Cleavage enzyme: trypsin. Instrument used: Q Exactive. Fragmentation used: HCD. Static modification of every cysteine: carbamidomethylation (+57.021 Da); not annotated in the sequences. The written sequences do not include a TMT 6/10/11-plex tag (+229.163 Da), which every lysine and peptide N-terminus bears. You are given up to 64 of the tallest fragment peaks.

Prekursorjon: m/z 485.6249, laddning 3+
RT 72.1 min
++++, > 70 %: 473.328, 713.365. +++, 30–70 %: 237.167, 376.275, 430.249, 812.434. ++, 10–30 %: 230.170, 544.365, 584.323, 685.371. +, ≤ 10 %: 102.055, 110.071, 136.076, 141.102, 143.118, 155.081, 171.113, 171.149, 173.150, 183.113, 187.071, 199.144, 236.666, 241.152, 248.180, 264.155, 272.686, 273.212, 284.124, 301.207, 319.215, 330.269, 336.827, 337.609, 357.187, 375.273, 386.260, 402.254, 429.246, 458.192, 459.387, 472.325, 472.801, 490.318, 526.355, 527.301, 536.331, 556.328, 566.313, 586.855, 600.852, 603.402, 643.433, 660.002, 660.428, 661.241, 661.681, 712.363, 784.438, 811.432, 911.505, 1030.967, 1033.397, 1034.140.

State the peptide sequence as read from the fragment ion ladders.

The precursor appears at m/z 485.6249 with charge 3+; its neutral mass is 1453.853 Da.

Here is the y series, read from the C-terminus and starting from water plus a proton (19.018):
y1 376.275: +357.257 = K(+229.16)
y2 473.328: +97.053 = P
y3 544.365: +71.037 = A
y4 643.433: +99.068 = V
Last y ion to whole peptide (MH+): 811.43 = residues left unassigned

We read the b series from the N-terminus, starting from a proton (1.007):
b1 301.207: +300.200 = A with the terminal +229.16
b2 430.249: +129.042 = E
b3 527.301: +97.052 = P
b4 584.323: +57.022 = G
b5 713.365: +129.042 = E
b6 812.434: +99.069 = V
b7 911.505: +99.071 = V
Last b ion to MH+ minus water: 525.34 = residues left unassigned

Sequence matched: AEPGEVVAPK (theoretical mass 1453.855 Da).

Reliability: almost certain
Peaks accounted for: 713.365 b5 | 473.328 y2 | 376.275 y1 | 430.249 b2 | 812.434 b6 | 237.167 y2 2+ | 230.170 cleaved tag | 685.371 a5 | 544.365 y3 | 584.323 b4 | 784.438 a6 | 102.055 immonium E | 301.207 b1 | 643.433 y4 | 402.254 a2 | 284.124 internal EPG | 143.118 internal VA-CO | 171.149 internal VV-CO | 199.144 internal VV | 911.505 b7 | 527.301 b3 | 273.212 a1 | 526.355 y3-H2O | 171.113 internal VA | 566.313 b4-H2O | 272.686 y3 2+ | 155.081 internal PG | 556.328 a4 | 187.071 internal GE